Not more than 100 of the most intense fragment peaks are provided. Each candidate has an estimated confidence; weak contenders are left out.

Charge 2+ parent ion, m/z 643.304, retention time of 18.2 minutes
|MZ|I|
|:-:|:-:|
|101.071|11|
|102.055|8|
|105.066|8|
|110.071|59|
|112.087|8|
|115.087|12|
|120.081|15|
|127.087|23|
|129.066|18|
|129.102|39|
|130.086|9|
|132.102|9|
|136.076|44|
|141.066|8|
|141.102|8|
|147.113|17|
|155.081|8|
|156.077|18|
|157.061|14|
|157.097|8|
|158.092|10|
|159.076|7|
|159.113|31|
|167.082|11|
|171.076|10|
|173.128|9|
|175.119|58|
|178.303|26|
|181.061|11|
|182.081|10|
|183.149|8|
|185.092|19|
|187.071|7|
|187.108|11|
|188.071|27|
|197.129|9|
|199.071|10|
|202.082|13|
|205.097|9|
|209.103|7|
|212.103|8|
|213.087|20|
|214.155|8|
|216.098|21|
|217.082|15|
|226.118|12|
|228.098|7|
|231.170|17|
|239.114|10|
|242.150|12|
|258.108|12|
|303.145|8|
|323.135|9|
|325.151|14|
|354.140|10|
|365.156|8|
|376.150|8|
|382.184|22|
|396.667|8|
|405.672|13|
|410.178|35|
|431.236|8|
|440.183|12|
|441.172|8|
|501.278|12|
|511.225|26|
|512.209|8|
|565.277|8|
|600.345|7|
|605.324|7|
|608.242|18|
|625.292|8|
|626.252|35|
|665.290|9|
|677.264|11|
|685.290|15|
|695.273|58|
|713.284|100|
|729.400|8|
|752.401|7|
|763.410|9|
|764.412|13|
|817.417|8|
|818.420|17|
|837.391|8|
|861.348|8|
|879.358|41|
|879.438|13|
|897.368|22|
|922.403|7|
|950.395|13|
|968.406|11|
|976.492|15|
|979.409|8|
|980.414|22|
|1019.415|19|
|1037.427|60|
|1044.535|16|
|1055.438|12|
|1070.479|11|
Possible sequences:
  SNAHTDSPSASVL | 99%
Formula: C52H84N16O22
Calculated mass: 1284.5946 Da
Cleavages seen: 10 of 12
Cleavage: one end was not made by the enzyme
Fragment assignments: 713.284 = b7, 1037.427 = b11-H2O, 110.071 = imm(H), 695.273 = b7-H2O, 879.358 = b9-H2O, 626.252 = b6, 410.178 = b4, 511.225 = b5, 897.368 = b9, 382.184 = a4, 608.242 = b6-H2O, 231.170 = y2, 685.290 = a7, 202.082 = b2, 950.395 = b10-H2O, 405.672 = b8^2, 440.183 = b9-H2O^2, 1055.438 = b11, 968.406 = b10, 354.140 = int HTD, 132.102 = y1, 441.172 = int HTDS, 396.667 = b8-H2O^2

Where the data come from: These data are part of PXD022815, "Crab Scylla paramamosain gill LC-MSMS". Sample origin: Scylla paramamosain. enzyme=trypsin. Tandem mass spectra were obtained on Orbitrap Fusion Lumos by means of HCD fragmentation.